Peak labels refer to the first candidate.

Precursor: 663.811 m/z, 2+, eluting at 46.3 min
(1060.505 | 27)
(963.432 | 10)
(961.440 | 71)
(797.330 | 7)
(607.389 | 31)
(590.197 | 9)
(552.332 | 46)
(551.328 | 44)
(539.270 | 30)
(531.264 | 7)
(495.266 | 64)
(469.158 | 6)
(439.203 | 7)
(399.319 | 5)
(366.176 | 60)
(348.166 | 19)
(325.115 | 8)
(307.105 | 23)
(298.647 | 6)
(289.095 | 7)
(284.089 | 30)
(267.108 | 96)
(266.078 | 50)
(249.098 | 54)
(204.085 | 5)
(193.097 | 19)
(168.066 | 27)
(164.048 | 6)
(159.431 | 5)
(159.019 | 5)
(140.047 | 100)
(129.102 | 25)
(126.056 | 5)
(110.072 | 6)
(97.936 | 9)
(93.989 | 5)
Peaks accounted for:
| m/z | ion |
|---|---|
| 267.108 | b2 |
| 961.440 | y8 |
| 366.176 | b3 |
| 249.098 | b2-H2O |
| 1060.505 | y9 |
| 129.102 | y1-H2O |
| 348.166 | b3-H2O |
| 110.072 | H immonium |
Possible sequences: {"EHVPNSEC(cam)NIK": "tentative"}
Neutral mass: 1325.607 Da

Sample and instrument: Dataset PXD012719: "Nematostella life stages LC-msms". The sample was obtained from Nematostella vectensis. The enzyme used for digestion was trypsin. How were the spectra acquired? On Q Exactive, using HCD.